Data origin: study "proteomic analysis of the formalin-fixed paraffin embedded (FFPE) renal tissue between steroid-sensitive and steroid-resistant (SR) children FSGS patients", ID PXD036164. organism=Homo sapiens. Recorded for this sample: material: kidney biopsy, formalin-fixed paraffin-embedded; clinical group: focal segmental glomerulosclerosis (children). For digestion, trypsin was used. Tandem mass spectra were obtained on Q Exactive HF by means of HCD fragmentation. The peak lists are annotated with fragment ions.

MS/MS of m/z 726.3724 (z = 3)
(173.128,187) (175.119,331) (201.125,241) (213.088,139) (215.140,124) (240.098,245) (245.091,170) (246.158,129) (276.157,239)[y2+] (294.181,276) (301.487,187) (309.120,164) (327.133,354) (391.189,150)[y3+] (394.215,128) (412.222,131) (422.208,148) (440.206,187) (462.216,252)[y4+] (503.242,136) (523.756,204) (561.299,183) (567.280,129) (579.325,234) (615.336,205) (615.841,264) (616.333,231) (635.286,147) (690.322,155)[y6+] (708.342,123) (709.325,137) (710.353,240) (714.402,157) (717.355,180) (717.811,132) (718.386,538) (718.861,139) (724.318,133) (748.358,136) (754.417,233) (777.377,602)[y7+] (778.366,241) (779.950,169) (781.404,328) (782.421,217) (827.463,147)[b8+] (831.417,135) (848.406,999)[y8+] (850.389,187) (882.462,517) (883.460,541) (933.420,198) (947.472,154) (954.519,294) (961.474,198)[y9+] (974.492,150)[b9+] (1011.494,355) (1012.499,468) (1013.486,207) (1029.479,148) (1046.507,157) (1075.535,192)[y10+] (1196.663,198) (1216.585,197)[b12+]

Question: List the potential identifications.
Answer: LGIPM[+15.9949]SVLM[+15.9949]GANIASEVADEK (prob. 0.99)

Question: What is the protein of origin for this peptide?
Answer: Glycerol-3-phosphate dehydrogenase [NAD(+)], cytoplasmic (GPD1, P21695), residues 140 to 160.

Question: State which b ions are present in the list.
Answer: b8, b9 and b12.

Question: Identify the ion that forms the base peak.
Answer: m/z 848.406, ion y8+, the last 8 residues (ASEVADEK), charge 1+.